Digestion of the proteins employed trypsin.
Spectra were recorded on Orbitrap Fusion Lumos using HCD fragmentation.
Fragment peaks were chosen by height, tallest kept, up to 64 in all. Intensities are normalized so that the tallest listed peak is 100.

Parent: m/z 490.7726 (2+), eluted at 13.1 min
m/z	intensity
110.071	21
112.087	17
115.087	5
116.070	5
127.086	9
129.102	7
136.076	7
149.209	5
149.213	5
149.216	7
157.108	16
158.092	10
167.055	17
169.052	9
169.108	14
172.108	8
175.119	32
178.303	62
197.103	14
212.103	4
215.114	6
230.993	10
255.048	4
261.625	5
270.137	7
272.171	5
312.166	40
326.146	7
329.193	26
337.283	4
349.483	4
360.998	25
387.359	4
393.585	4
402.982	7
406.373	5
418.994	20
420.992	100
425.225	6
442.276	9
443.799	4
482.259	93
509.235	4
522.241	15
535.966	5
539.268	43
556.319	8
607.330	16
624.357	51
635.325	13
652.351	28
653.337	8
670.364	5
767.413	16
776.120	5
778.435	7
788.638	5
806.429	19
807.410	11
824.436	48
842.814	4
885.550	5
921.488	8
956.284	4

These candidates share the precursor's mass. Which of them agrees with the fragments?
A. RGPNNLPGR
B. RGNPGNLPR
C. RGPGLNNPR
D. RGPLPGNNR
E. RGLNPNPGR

Option A: RGPNNLPGR.

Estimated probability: 0.99
Explained peaks: 112.087 imm R-NH3 | 157.108 y1-H2O | 158.092 y1-NH3 | 175.119 y1 | 197.103 b2-NH3 | 212.103 int PN | 215.114 y2-NH3 | 261.625 b5-NH3 2+ | 270.137 b5 2+ | 312.166 y3-NH3 | 326.146 int PNN | 329.193 y3 | 425.225 b4 | 442.276 y4 | 482.259 prec-NH3 2+ | 522.241 b5-NH3 | 539.268 b5 | 556.319 y5 | 624.357 a6 | 635.325 b6-NH3 | 652.351 b6 | 653.337 y6-NH3 | 670.364 y6 | 767.413 y7 | 778.435 a8 | 806.429 b8 | 807.410 y8-NH3 | 824.436 y8